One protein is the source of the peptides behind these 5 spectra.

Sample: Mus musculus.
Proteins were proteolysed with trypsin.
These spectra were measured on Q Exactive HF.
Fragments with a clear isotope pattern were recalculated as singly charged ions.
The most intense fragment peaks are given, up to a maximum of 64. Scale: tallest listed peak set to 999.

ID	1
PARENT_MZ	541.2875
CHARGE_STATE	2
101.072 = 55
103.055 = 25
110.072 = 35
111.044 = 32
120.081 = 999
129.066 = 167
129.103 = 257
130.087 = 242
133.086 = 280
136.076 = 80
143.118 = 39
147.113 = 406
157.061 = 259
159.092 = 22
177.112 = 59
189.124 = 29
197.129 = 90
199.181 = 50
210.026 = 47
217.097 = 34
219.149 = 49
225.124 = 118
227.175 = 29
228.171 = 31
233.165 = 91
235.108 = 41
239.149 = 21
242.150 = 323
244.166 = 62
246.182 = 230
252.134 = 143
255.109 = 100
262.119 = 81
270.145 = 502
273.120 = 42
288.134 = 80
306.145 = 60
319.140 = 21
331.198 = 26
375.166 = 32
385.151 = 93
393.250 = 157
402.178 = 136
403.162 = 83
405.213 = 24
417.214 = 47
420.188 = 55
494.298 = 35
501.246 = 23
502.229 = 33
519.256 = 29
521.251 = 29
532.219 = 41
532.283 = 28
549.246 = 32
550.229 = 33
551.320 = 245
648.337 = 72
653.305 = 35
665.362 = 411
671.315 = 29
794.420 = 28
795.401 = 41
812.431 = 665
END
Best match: [Formyl]-QIFNGTFVK (highly likely)
Ion assignments:
101.072 → imm Q
120.081 → imm F
129.066 → a1
129.103 → y1-H2O
130.087 → y1-NH3
147.113 → y1
157.061 → b1
228.171 → y2-H2O
242.150 → a2
246.182 → y2
252.134 → b2-H2O
255.109 → internal-NGT-H2O
262.119 → internal-FN
270.145 → b2
273.120 → internal-NGT
288.134 → internal-GTF-H2O
306.145 → internal-GTF
319.140 → internal-FNG
393.250 → y3
405.213 → internal-GTFV
417.214 → b3
420.188 → internal-FNGT
494.298 → y4
532.283 → precursor-H2O^2
551.320 → y5
648.337 → y6-NH3
665.362 → y6
671.315 → b6-H2O
794.420 → y7-H2O
795.401 → y7-NH3
812.431 → y7

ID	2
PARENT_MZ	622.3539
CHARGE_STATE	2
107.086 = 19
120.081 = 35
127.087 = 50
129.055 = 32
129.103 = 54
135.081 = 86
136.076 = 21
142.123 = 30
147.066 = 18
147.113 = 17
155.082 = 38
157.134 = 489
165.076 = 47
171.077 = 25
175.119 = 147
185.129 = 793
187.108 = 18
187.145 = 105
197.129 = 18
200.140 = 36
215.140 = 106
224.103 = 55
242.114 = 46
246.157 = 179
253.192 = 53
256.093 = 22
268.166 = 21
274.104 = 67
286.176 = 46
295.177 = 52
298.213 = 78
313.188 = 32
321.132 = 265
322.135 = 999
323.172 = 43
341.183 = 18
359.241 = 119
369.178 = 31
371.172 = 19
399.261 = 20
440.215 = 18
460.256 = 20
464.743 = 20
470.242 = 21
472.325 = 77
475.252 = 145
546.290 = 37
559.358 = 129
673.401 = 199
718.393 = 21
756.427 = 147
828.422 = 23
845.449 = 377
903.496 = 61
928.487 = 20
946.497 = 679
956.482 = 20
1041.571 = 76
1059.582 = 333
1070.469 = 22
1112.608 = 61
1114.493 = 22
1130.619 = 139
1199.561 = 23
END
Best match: IALTD[Carbamidomethyl]NSLIAR (highly likely)
Ion assignments:
157.134 → a2
175.119 → y1
185.129 → b2
187.145 → internal-LT-CO
197.129 → internal-LT-H2O
215.140 → internal-LT
246.157 → y2
256.093 → internal-TD[Carbamidomethyl]-H2O
268.166 → internal-ALT-H2O
274.104 → internal-TD[Carbamidomethyl]
286.176 → internal-ALT
298.213 → b3
359.241 → y3
399.261 → b4
464.743 → y8-H2O^2
472.325 → y4
559.358 → y5
673.401 → y6
828.422 → y7-NH3
845.449 → y7
928.487 → y8-H2O
946.497 → y8
1041.571 → y9-H2O
1059.582 → y9
1112.608 → y10-H2O
1130.619 → y10

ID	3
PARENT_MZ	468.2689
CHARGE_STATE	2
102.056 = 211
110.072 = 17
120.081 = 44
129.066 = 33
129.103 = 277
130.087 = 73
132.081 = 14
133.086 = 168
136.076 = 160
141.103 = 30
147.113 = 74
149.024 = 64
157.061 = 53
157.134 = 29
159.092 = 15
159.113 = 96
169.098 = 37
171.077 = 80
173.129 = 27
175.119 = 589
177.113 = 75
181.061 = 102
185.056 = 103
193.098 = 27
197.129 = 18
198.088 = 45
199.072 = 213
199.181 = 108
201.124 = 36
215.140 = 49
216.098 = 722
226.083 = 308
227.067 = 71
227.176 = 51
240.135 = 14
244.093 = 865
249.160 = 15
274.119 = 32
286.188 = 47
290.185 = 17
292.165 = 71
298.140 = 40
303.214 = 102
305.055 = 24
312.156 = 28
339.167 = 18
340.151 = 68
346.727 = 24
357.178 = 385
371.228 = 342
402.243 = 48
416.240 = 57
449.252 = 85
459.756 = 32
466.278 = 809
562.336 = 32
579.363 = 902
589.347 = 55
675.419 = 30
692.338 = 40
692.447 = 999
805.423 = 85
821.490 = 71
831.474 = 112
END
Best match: NELIYKR (almost certain)
Ion assignments:
102.056 → imm E
136.076 → imm Y
175.119 → y1
199.181 → internal-LI-CO
216.098 → a2
226.083 → b2-H2O
227.067 → b2-NH3
227.176 → internal-LI
244.093 → b2
286.188 → y2-NH3
290.185 → y4^2
292.165 → internal-YK
303.214 → y2
339.167 → b3-H2O
340.151 → b3-NH3
346.727 → y5^2
357.178 → b3
402.243 → y6-H2O^2
449.252 → y3-NH3
459.756 → precursor-NH3^2
466.278 → y3
562.336 → y4-NH3
579.363 → y4
675.419 → y5-NH3
692.447 → y5
821.490 → y6

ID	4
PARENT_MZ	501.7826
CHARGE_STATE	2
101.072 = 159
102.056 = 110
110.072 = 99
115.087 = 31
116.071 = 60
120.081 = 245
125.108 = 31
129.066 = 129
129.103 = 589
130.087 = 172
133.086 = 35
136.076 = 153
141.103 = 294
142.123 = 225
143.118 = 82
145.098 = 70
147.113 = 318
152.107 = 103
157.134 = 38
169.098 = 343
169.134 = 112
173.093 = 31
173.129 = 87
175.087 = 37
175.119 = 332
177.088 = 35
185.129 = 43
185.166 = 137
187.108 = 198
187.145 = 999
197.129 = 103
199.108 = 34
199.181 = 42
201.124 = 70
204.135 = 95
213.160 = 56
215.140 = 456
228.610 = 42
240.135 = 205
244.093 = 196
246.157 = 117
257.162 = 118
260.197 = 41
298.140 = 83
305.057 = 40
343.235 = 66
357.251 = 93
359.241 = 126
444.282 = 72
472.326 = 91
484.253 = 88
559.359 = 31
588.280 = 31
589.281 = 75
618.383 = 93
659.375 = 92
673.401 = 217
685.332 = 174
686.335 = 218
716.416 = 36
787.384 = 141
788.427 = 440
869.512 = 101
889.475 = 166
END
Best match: LTDNSLIAR (almost certain)
Ion assignments:
175.119 → y1
187.145 → a2
197.129 → b2-H2O
215.140 → b2
246.157 → y2
359.241 → y3
472.326 → y4
559.359 → y5
673.401 → y6
788.427 → y7
889.475 → y8

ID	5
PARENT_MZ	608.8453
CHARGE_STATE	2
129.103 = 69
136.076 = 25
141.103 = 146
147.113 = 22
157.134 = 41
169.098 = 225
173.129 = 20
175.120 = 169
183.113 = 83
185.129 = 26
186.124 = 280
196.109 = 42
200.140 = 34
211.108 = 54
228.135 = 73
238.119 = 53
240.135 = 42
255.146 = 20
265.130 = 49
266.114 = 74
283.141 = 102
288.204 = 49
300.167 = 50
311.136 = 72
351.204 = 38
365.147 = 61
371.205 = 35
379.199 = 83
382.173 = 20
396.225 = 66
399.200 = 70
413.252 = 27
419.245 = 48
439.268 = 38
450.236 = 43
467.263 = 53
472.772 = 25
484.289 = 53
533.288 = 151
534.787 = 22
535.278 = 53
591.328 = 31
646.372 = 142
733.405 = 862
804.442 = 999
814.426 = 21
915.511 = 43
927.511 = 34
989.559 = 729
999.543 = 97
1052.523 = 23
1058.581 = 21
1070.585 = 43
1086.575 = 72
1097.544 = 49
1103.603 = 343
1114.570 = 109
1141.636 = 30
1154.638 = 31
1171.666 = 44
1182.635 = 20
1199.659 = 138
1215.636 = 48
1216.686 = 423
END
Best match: LNK[Carbamidomethyl]ASINMLR (highly likely)
Ion assignments:
175.120 → y1
200.140 → a2
211.108 → b2-NH3
228.135 → b2
288.204 → y2
300.167 → internal-NK[Carbamidomethyl]
371.205 → internal-NK[Carbamidomethyl]A
396.225 → b3-NH3
413.252 → b3
419.245 → y3
467.263 → b4-NH3
484.289 → b4
533.288 → y4
646.372 → y5
733.405 → y6
804.442 → y7
989.559 → y8
1086.575 → y9-NH3
1103.603 → y9
1216.686 → precursor

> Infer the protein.
Large ribosomal subunit protein uL30 (Rpl7, P14148).

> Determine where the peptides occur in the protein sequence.
QIFNGTFVK (138-146), LNKASINMLR (147-156), NELIYKR (173-179), IALTDNSLIAR (189-199), LTDNSLIAR (191-199).

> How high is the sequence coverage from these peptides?
Coverage by residue: 37 of 270 (14%).